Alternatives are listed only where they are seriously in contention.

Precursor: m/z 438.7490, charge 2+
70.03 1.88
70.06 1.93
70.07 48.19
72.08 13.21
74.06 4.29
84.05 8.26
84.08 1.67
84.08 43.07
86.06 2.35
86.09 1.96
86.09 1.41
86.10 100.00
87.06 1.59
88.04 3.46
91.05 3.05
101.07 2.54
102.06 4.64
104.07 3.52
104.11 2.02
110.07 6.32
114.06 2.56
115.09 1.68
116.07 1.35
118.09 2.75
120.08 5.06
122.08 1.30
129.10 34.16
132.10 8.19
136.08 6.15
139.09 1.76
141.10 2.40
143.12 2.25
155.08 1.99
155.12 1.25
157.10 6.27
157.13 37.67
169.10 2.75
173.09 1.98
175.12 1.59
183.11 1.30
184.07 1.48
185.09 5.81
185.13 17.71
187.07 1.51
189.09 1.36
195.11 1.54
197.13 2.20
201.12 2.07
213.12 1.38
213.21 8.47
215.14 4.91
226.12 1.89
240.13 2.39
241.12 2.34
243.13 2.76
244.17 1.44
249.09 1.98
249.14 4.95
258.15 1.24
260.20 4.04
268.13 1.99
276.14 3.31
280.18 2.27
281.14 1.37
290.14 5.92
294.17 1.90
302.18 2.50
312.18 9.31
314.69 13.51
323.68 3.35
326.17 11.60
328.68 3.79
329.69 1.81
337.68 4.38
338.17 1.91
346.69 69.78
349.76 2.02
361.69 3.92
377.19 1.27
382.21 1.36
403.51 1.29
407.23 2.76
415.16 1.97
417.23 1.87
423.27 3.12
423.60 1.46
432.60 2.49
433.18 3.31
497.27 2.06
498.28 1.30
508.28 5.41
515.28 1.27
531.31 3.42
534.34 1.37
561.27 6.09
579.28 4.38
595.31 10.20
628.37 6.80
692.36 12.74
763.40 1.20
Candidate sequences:
  LAPSTM[Oxidation]KI (confidence 98%)
Monoisotopic mass: 875.4786 Da
Precursor error: +5.5 ppm
Explained intensity: 64%
Bond coverage: 7 of 7
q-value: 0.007
Neutral mass: 875.483 Da
Stretches of unproven order: none
Fragment matches: 132.10 [y1], 260.20 [y2], 407.23 [y3], 508.28 [y4], 595.31 [y5], 692.36 [y6], 346.69 [y6(2+)], 763.40 [y7], 382.21 [y7(2+)], 185.13 [b2], 531.31 [y5-CH4SO], 628.37 [y6-CH4SO], 314.69 [y6-CH4SO(2+)], 337.68 [y6-H2O(2+)], 338.17 [y6-NH3(2+)], 157.13 [a2], 141.10 [internal AP-CO], 157.10 [internal PS-CO], 169.10 [internal AP], 185.09 [internal PS], 189.09 [internal ST], 249.09 [internal TM[Oxidation]], 276.14 [internal M[Oxidation]K], 377.19 [internal TM[Oxidation]K], 433.18 [internal PSTM[Oxidation]], 561.27 [internal PSTM[Oxidation]K], 70.07 [imm. P], 74.06 [imm. T], 84.08 [imm. K-NH3], 86.10 [imm. L/I]

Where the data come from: Sample source (organism): Homo sapiens. Sample conditions: strain: HAP1; material: cultured cells; extract: HLA class I immunopeptides (W6/32 immunoprecipitation). Prep note: protease digestion skipped. Instrument = Q Exactive HF; fragmentation = HCD.